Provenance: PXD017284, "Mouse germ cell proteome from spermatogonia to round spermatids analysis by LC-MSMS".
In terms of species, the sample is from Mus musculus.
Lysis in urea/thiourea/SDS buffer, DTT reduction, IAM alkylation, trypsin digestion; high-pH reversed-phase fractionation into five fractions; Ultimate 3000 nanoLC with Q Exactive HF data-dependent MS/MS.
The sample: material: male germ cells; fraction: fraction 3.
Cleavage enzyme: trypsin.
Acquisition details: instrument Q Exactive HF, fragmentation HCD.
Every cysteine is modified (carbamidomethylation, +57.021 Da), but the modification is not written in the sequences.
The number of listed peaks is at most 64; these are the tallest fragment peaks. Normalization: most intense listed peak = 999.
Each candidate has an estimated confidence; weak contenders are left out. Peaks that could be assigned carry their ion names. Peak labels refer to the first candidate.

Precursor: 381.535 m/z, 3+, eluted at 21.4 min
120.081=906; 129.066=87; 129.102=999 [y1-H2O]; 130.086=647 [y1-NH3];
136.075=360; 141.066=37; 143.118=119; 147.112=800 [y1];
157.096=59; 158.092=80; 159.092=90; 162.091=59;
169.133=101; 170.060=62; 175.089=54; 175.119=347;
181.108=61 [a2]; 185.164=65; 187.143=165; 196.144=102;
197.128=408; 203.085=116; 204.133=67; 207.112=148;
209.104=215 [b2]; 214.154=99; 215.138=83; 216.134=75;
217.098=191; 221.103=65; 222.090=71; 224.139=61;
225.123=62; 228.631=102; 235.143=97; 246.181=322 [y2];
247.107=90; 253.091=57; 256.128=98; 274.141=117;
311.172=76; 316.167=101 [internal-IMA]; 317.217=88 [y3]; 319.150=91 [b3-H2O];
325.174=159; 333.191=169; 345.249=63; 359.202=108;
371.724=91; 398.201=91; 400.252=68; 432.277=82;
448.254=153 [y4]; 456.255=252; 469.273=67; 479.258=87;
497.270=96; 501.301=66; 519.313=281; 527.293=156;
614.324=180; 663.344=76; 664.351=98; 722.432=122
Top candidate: HAQSGTIMAVK
ID confidence: firm
Other candidates: n/a
Modifications: none